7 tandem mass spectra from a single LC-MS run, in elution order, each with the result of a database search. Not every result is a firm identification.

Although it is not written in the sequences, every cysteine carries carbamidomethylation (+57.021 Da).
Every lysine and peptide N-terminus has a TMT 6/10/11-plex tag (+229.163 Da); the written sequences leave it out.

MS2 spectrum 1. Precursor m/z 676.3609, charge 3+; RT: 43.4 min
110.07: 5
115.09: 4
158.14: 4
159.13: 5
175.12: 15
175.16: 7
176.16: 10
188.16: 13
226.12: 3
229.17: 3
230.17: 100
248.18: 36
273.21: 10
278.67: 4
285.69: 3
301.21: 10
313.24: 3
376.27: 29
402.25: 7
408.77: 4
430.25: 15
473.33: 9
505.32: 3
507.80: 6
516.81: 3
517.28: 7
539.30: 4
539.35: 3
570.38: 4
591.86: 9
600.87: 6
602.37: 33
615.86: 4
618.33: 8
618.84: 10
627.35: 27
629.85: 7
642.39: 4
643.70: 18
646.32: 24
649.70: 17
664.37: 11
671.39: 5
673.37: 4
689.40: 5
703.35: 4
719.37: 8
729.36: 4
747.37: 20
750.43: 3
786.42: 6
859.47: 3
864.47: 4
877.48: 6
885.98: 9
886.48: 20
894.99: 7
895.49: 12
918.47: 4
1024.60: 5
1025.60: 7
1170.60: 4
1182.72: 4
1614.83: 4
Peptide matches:
1) AESETPGKS[+79.9663]PEK [0.98]
Chemical formula: C76[13C]12H147N17[15N]3O31P; Precursor mass error: +0.8 ppm; Intensity explained: 52%; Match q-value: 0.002; Protein's organism: Homo sapiens
Peak assignments: 230.17 (whole tag), 273.21 (a1), 301.21 (b1), 376.27 (y1), 402.25 (a2), 430.25 (b2), 505.32 (y2), 517.28 (b3), 591.86 (y7-H3PO4 2+), 602.37 (y3), 618.33 (a4), 629.85 (b8 2+), 642.39 (y8-H3PO4 2+), 643.70 (p-H3PO4 3+), 646.32 (b4), 664.37 (b9-H3PO4 2+), 671.39 (y4-H3PO4), 719.37 (a5), 729.36 (b5-H2O), 747.37 (b5), 750.43 (y10-H3PO4 2+), 1182.72 (y7-H3PO4)

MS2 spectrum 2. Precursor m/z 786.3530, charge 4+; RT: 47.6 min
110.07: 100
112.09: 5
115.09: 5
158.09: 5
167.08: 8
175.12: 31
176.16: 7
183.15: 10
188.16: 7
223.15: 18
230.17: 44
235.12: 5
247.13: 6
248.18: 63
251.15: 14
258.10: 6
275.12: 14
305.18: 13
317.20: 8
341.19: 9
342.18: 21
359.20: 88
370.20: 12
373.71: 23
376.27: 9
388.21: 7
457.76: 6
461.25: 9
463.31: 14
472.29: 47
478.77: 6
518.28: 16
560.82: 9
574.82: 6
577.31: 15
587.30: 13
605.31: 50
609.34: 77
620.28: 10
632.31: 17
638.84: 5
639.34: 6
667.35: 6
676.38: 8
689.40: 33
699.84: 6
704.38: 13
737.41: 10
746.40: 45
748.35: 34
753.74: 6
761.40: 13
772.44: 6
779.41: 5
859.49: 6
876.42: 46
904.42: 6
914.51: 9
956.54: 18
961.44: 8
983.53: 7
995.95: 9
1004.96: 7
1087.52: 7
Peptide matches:
1) SGSGSVGN[+0.9840]GS[+79.9663]S[+79.9663]RYSPSQNSPIHHIPSR [0.45]
2) SGSGSVGNGSSRYS[+79.9663]PSQNS[+79.9663]PIHHIPSR at M+1 [0.05]
3) SGSGSVGNGSS[+79.9663]RYSPSQNS[+79.9663]PIHHIPSR at M+1 [0.05]
4) SGSGSVGNGSSRY[+79.9663]SPSQNS[+79.9663]PIHHIPSR at M+1 [0.05]
Peak assignments (top candidate): 110.07 (immonium H), 112.09 (immonium R-NH3), 158.09 (y1-NH3), 175.12 (y1), 223.15 (internal IH-CO), 230.17 (whole tag), 247.13 (internal HH-CO), 251.15 (internal IH), 275.12 (internal HH), 305.18 (y5 2+), 317.20 (b1), 341.19 (y3-H2O), 342.18 (y3-NH3), 359.20 (y3), 373.71 (y6 2+), 388.21 (internal IHH), 461.25 (b3), 472.29 (y4), 478.77 (y8 2+), 518.28 (b4), 577.31 (a5), 587.30 (b5-H2O), 605.31 (b5), 609.34 (y5), 676.38 (a6), 704.38 (b6), 746.40 (y6), 761.40 (b7), 859.49 (y7), 876.42 (b8), 956.54 (y8)

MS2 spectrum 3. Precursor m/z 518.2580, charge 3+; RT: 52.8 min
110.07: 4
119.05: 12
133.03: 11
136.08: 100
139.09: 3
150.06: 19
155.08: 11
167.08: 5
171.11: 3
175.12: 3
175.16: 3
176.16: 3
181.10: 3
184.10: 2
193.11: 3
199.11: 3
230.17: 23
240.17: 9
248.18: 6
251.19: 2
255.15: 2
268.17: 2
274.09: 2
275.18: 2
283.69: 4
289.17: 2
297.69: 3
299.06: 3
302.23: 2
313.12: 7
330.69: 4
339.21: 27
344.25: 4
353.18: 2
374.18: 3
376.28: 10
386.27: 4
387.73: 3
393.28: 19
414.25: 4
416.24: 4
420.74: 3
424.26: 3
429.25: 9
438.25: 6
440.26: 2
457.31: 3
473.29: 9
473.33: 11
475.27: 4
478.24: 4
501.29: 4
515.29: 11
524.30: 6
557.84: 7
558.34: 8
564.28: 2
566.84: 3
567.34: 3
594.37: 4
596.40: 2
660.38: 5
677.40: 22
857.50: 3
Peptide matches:
1) RAHT[+79.9663]PTPGIYM [0.95]
Chemical formula: C63[13C]4H107N17[15N]O20PS; Precursor mass error: +3.2 ppm; Intensity explained: 57%; Protein's organism: Homo sapiens
Peak assignments: 110.07 (immonium H), 136.08 (immonium Y), 150.06 (y1), 155.08 (internal PG), 171.11 (internal GI), 181.10 (internal PT-H2O), 199.11 (internal PT), 230.17 (whole tag), 268.17 (internal PGI), 289.17 (b3-NH3 2+), 297.69 (b3 2+), 313.12 (y2), 339.21 (b4-H3PO4 2+), 353.18 (internal PTPG), 386.27 (b1), 387.73 (b5-H3PO4 2+), 438.25 (b6-H3PO4 2+), 457.31 (b2), 478.24 (b6-H2O 2+), 515.29 (b8-H3PO4 2+), 564.28 (b8 2+), 594.37 (b3), 677.40 (b4-H3PO4)

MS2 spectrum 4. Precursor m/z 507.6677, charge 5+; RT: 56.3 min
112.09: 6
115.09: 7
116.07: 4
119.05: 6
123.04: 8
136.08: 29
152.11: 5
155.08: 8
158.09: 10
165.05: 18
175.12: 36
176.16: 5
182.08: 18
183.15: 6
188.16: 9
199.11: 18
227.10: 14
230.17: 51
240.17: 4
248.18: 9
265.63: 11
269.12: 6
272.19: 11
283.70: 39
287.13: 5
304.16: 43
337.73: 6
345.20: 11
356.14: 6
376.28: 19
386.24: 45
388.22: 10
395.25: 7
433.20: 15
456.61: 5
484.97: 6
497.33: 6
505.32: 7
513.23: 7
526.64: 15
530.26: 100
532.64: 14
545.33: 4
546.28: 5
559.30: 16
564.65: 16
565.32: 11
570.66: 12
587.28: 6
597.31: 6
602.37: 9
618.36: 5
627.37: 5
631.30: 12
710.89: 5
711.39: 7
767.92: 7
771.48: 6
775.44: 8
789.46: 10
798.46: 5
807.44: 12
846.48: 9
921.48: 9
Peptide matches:
1) DKS[+79.9663]PVREPIDNLTPEER at M+1 [0.98]
Chemical formula: C100[13C]8H180N27[15N]2O38P; Intensity explained: 51%; Protein's organism: Homo sapiens
Peak assignments: 112.09 (immonium R-NH3), 158.09 (y1-NH3), 175.12 (y1), 199.11 (internal TP), 227.10 (internal EP), 230.17 (whole tag), 265.63 (y4 2+), 287.13 (y2-NH3), 304.16 (y2), 345.20 (b1), 356.14 (internal PEE), 386.24 (b3-H3PO4 2+), 433.20 (y3), 513.23 (y4-NH3), 530.26 (y4), 559.30 (b10 3+), 597.31 (b11 3+), 631.30 (y5), 771.48 (b3-H3PO4), 789.46 (b10-H3PO4 2+), 846.48 (b11-H3PO4 2+)

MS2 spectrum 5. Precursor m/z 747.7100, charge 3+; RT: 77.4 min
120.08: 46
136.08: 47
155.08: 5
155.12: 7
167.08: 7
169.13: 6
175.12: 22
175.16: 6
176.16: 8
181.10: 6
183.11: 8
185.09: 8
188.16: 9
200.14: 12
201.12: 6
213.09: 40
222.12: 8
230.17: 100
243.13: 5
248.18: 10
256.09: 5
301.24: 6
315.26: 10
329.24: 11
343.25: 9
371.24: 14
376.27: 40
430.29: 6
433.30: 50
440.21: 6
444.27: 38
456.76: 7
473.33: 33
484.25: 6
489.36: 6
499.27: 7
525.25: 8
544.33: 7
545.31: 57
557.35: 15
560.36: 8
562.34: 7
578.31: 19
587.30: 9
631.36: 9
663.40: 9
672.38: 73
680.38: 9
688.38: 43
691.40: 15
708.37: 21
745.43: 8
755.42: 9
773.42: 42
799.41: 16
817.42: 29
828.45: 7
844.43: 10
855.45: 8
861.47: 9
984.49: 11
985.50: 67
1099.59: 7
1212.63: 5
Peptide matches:
1) VDIDTPDINIEGS[+79.9663]EGK at M+1 [0.98]
Chemical formula: C87[13C]8H157N20[15N]2O37P; Intensity explained: 59%; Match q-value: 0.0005; Protein's organism: Homo sapiens
Peak assignments: 185.09 (internal PD-CO), 213.09 (internal PD), 230.17 (whole tag), 243.13 (internal IE), 301.24 (a1), 329.24 (b1), 376.27 (y1), 433.30 (y2), 440.21 (internal PDIN), 444.27 (b2), 544.33 (y3-H2O), 545.31 (y3-NH3), 557.35 (b3), 562.34 (y3), 631.36 (y4-H3PO4), 672.38 (b4), 688.38 (y5-H3PO4), 745.43 (a5), 755.42 (b5-H2O), 773.42 (b5), 817.42 (y6-H3PO4), 985.50 (b7), 1212.63 (b9)

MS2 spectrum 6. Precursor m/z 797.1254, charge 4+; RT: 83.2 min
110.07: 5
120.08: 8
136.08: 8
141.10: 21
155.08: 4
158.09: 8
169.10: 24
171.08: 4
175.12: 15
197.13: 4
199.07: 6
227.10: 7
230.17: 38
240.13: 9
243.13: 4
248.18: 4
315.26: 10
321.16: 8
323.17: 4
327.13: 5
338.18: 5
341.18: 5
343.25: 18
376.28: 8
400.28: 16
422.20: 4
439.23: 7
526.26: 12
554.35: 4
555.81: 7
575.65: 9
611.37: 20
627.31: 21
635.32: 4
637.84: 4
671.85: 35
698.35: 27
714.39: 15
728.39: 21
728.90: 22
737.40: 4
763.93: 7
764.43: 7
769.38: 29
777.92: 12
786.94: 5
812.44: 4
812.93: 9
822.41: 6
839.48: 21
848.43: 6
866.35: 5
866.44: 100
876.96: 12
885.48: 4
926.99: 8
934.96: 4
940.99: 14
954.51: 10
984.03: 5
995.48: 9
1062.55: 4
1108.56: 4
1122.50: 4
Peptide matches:
1) LGPGGLDDRYS[+79.9663]LVS[+79.9663]EQLEPAATSTYR at M+1 [0.99]
Chemical formula: C129[13C]4H213N34[15N]O51P2; Intensity explained: 76%; Protein's organism: Homo sapiens
Peak assignments: 136.08 (immonium Y), 141.10 (internal PA-CO), 155.08 (internal GP), 158.09 (y1-NH3), 169.10 (internal PA), 175.12 (y1), 227.10 (internal EP), 230.17 (whole tag), 240.13 (internal PAA), 243.13 (internal LE), 315.26 (a1), 321.16 (y2-NH3), 338.18 (y2), 341.18 (internal PAAT), 343.25 (b1), 400.28 (b2), 422.20 (y3-NH3), 439.23 (y3), 526.26 (y4), 554.35 (b4), 555.81 (b9 2+), 611.37 (b5), 627.31 (y5), 671.85 (b11-H3PO4 2+), 698.35 (y6), 728.39 (b12-H3PO4 2+), 728.90 (b12-H3PO4 2+ M+1), 769.38 (y7), 777.92 (b13-H3PO4 2+), 839.48 (b7), 848.43 (y8-H2O), 866.44 (y8), 954.51 (b8), 995.48 (y9), 1108.56 (y10)

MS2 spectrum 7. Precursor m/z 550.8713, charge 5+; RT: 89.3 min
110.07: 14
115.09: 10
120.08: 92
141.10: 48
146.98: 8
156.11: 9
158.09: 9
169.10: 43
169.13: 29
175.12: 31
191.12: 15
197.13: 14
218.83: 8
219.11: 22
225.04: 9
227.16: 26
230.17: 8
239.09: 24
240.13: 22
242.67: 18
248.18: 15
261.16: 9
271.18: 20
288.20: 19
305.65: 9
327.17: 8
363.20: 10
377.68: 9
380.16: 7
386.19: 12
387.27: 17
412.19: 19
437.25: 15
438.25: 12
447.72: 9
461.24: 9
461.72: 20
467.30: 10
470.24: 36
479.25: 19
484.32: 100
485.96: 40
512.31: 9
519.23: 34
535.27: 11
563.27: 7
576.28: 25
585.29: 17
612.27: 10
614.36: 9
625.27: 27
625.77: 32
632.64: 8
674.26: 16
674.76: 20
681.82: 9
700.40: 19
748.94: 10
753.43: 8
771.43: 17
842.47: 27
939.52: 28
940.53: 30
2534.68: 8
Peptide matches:
1) RGS[+79.9663]SGS[+79.9663]VDETLFALPAASEPVIR at M+2 [0.80]
2) RGSS[+79.9663]GS[+79.9663]VDETLFALPAASEPVIR at M+2 [0.10]
3) RGS[+79.9663]S[+79.9663]GSVDETLFALPAASEPVIR at M+2 [0.10]
Protein's organism: Homo sapiens
Peak assignments (top candidate): 120.08 (immonium F), 141.10 (internal PA-CO), 158.09 (y1-NH3), 169.10 (internal PA), 169.13 (internal PV-CO), 175.12 (y1), 191.12 (internal FA-CO), 197.13 (internal PV), 219.11 (internal FA), 230.17 (whole tag), 240.13 (internal PAA), 242.67 (y4 2+), 261.16 (internal LF), 271.18 (y2-NH3), 288.20 (y2), 305.65 (b3 2+), 327.17 (internal PAAS), 377.68 (b5 2+), 387.27 (y3), 412.19 (b6-H3PO4 2+), 461.72 (b7-H3PO4 2+), 467.30 (y4-NH3), 484.32 (y4), 512.31 (b3-H3PO4), 519.23 (b8-H3PO4 2+), 674.26 (b10-H2O 2+), 674.76 (b10-H2O 2+ M+1), 700.40 (y6), 753.43 (y7-H2O), 771.43 (y7), 842.47 (y8), 939.52 (y9), 940.53 (y9 M+1)

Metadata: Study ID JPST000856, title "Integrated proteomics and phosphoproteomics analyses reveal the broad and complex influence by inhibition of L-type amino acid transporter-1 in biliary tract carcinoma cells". Sample origin: Homo sapiens. Sample details: strain: KKU-213; material: biliary tract cancer cells; extract: IMAC phosphopeptide enrichment. Digested with trypsin. Acquired on Q Exactive.